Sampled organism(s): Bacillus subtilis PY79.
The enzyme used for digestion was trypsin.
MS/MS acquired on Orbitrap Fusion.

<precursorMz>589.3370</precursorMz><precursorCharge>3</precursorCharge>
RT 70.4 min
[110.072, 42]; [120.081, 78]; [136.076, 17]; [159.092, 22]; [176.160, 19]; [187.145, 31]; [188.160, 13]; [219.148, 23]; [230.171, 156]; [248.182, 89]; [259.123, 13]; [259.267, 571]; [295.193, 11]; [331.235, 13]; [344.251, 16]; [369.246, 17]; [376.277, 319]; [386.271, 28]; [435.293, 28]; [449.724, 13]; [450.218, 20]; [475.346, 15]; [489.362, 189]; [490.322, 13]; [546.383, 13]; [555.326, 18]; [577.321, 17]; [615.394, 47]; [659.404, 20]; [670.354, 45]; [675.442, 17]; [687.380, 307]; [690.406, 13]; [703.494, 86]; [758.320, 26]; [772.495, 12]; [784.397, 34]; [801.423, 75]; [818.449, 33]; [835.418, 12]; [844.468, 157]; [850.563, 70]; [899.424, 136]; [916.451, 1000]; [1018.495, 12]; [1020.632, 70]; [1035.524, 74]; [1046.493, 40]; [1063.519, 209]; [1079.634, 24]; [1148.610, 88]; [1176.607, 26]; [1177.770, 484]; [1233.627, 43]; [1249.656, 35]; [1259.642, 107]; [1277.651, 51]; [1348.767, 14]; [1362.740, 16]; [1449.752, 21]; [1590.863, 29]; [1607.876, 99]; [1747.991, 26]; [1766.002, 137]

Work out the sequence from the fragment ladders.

The 3+ precursor at m/z 589.3370 corresponds to a neutral mass of 1764.989 Da.

y ions read from the C-terminal end; the starting point is water plus a proton (19.018):
y1 376.277: +357.259 = K(+229.16)
y2 489.362: +113.085 = L/I
y4 703.494: +214.132 = a gap that may be L/I + T (this step gives no order)
y5 850.563: +147.069 = F
y7 1079.634: +229.071 = a gap that may be D + N (this step gives no order)
Intact peptide (MH+) less the final y ion: 686.36 = an unread stretch

b series, N-terminal residue first, counted from a proton (1.007):
b1 386.271: +385.264 = R with the terminal +229.16
b3 687.380: +301.109 = a gap that may be D + W (this step gives no order)
b4 801.423: +114.043 = N
b5 916.451: +115.028 = D
b6 1063.519: +147.068 = F
b7 1176.607: +113.088 = L/I
b8 1277.651: +101.044 = T
Going from the last b ion to the whole peptide (MH+ minus water): 470.33 = a gap that may be K(+229.16) + L/I (this step gives no order)

What the steps support is [+229.1629]-R<gap 301.109>NDFLTLK[+229.1629]; they leave the rest open. L stands for leucine or isoleucine, which have the same mass.

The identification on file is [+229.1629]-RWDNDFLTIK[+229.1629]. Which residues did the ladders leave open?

- WD: calculated 301.106, observed 301.109
Its calculated mass is 1764.993 Da, and the precursor gives 1764.989.

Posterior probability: 0.99
Peak assignments:
Imm-F 120.081
Imm-W 159.092
intact tag 230.171
y(1) 376.277
b(1) 386.271
b(5)-H2O 2+ 449.724
b(5)-NH3 2+ 450.218
y(2) 489.362
b(2)-NH3 555.326
b(3)-NH3 670.354
b(3) 687.380
y(4) 703.494
b(4)-NH3 784.397
b(4) 801.423
y(5) 850.563
b(5)-NH3 899.424
b(5) 916.451
a(6) 1035.524
b(6)-NH3 1046.493
b(6) 1063.519
y(7) 1079.634
a(7) 1148.610
b(7) 1176.607
a(8) 1249.656
b(8)-H2O 1259.642
b(8) 1277.651
y(9)-H2O 1362.740
precursor 1766.002